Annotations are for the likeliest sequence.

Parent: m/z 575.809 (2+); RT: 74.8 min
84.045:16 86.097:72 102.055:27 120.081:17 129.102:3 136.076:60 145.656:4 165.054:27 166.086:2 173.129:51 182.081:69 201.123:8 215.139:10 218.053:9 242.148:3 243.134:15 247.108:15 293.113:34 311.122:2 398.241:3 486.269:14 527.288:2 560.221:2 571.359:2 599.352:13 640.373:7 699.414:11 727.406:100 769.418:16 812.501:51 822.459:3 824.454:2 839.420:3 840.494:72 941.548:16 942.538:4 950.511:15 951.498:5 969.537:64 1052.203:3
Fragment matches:
  84.045 imm. E-H2O
  86.097 imm. L/I
  102.055 imm. E
  136.076 imm. Y
  173.129 a2
  182.081 y1
  201.123 b2
  215.139 internal LE-CO
  242.148 internal LQ
  243.134 internal LE
  293.113 y2-H2O
  311.122 y2
  486.269 b4
  571.359 a5
  599.352 b5
  699.414 a6
  727.406 b6
  812.501 a7
  840.494 b7
  941.548 a8
  969.537 b8
Call: SLERLQLEY, firm
Mods: none
Elemental formula: C51H83N13O17
Calculated monoisotopic mass: 1149.6030 Da
Intensity explained: 83%
Bond coverage: 6 of 8
Protein match: Voltage-gated potassium channel subunit beta-2 (KCNAB2, Q13303)
Observed mass: 1149.603 Da
Residues the ladder does not order: S1-L2, E3-R4

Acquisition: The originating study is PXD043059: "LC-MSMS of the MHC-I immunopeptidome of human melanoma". The sample under study is from Homo sapiens. Sample details: extract: MHC class I immunoprecipitated peptides. Enzyme field: none; sample not digested. For these measurements the instrument was orbitrap.